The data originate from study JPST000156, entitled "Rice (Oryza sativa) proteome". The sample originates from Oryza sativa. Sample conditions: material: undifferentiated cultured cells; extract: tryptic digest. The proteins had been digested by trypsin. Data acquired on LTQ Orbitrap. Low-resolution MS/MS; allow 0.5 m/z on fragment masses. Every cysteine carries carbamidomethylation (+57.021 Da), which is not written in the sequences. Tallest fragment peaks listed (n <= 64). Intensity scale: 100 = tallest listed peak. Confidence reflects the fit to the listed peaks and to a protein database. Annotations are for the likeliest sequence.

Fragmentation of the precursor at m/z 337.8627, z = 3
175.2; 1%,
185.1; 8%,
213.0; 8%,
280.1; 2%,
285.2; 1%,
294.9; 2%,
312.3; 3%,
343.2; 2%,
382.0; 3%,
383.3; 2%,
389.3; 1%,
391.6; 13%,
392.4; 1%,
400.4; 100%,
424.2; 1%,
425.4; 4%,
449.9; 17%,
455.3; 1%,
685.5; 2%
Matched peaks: 175.2 [y1 +R]; 312.3 [y2 +H]; 425.4 [y3 +I]; 685.5 [y5 +PY]; 343.2 [y5^2+]; 400.4 [y6^2+ +N]; 449.9 [y7^2+ +V]; 185.1 [a2]; 391.6 [y6-H2O^2+ or y6-NH3^2+]
Peptide: IVNPYIHR (0.99)
Modified residues: none
Calculated monoisotopic mass: 1010.5661 Da
Explained intensity: 87%
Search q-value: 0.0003
Residues whose order the peaks leave open: P4-Y5